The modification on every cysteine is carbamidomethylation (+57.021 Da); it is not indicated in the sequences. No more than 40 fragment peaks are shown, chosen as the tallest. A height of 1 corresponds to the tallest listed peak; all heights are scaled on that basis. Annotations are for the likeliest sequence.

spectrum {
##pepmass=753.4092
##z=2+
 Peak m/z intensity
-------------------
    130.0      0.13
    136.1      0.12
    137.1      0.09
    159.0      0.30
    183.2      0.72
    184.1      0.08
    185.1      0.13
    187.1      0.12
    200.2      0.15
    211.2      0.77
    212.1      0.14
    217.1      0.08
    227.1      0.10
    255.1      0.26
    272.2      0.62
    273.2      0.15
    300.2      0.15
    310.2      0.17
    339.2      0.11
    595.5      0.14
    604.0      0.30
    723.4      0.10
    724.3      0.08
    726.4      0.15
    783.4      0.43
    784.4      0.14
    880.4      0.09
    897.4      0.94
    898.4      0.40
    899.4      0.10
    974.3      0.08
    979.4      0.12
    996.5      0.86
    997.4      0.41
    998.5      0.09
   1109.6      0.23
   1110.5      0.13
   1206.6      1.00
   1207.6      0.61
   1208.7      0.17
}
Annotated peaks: 185.1 [y1]; 339.2 [y3]; 726.4 [y7]; 783.4 [y8]; 897.4 [y9]; 996.5 [y10]; 1109.6 [y11]; 1206.6 [y12]; 604.0 [y12^2]; 300.2 [b2]; 723.4 [b6]; 880.4 [y9-NH3]; 979.4 [y10-NH3]; 272.2 [a2]; 784.4 [y8 M+1]; 898.4 [y9 M+1]; 997.4 [y10 M+1]; 1110.5 [y11 M+1]; 1207.6 [y12 M+1]
Sequences that fit:
1. WIPLVNGGTTQGPR[Label:13C(6)15N(4)], confident
Mods: a heavy SILAC label on R14 | Chemical formula: C61[13C]6H106N16[15N]4O19 | Theoretical neutral mass: 1504.8026 Da | Error: +0.8 ppm | Bond coverage: 8 of 13 | Protein match: Mitochondrial Rho GTPase 2 (RHOT2, Q8IXI1) | Residues: 97-110 | Measured neutral mass: 1504.804 Da

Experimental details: Biological source: Homo sapiens. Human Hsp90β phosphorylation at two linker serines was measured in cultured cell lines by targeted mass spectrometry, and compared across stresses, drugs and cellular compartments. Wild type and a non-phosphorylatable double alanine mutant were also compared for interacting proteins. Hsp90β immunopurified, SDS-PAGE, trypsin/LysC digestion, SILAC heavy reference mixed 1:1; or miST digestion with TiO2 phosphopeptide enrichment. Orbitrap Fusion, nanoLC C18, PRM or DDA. Acquisition was done on Orbitrap Fusion. Fragment m/z values are accurate only to about 0.5.